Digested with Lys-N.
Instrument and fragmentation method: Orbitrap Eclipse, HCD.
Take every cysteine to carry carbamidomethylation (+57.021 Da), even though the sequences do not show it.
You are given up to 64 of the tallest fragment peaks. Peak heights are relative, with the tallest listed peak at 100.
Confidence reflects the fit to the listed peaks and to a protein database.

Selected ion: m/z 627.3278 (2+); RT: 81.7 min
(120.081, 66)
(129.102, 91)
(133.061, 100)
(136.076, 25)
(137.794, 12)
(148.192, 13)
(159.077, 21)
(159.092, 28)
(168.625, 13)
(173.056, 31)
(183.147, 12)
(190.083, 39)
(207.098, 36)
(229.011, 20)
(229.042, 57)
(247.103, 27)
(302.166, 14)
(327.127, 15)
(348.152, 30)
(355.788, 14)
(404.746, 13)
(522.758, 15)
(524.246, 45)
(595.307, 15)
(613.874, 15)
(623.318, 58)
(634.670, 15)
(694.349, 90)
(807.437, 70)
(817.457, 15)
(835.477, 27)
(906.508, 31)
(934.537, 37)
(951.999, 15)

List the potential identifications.
(ac)-SSGIHVALVTGGN, 0.99

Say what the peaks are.
  133.06 y1
  190.08 y2
  247.10 y3
  348.15 y4
  524.25 b5
  623.32 b6
  694.35 b7
  807.44 b8
  906.51 b9
  173.06 y2-NH3
  159.08 internal TG

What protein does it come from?
Carbonyl reductase [NADPH] 1 (CBR1, P16152), residues 2 to 14.

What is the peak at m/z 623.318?
The ion observed at m/z 623.318 is b6. It represents the first 6 residues (SSGIHV), charge 1+.

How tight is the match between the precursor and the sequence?
Calculation gives m/z 627.3279, hence an error of -0.1 ppm.

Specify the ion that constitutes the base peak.
The peak at m/z 133.061 is the ion y1, which here means the last residue (N), charge 1+.